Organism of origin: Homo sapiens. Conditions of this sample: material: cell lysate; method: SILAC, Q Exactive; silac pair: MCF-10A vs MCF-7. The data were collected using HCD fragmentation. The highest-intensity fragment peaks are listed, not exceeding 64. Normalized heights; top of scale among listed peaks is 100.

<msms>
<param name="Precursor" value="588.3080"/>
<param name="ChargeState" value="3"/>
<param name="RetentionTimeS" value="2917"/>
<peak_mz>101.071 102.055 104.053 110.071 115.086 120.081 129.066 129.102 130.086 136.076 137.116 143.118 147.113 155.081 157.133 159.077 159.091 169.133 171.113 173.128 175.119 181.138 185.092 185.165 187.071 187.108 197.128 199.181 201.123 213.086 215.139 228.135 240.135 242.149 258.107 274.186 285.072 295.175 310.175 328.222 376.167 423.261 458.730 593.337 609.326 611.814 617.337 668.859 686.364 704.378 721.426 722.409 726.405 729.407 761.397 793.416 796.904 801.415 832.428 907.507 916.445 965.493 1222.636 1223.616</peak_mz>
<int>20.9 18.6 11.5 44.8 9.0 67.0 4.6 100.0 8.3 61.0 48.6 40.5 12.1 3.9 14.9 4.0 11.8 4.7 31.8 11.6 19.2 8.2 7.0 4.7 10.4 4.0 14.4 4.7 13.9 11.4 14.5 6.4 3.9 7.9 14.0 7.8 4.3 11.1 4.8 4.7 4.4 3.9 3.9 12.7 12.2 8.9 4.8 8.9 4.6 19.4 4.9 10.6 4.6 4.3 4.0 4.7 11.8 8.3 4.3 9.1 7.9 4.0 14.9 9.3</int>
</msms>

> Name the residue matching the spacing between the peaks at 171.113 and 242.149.
The difference is 71.036, which corresponds to alanine (A), residue mass 71.037.

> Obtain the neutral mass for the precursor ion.
1761.902 Da, from (m/z − 1.00728) × 3.

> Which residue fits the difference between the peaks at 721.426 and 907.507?
Delta = 186.081; match: tryptophan (W) (residue mass 186.079).

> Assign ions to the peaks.
175.119  y1
274.186  y2
593.337  y5
721.426  y6
907.507  y7
1222.636  y10
611.814  y10²⁺
761.397  y13²⁺
796.904  y14²⁺
832.428  y15²⁺
171.113  b2
242.149  b3
143.118  a2
258.107  internal-AAD
102.055  immonium E
136.076  immonium Y
159.091  immonium W

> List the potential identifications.
VAADALGEEWKGYVVR
Reliability: 0.99

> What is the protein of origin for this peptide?
Small ribosomal subunit protein eS6 (RPS6, P62753), residues 36 to 51.

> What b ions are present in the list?
b2 and b3.

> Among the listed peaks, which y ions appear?
y1, y2, y5, y6, y7, y10, y13, y14 and y15.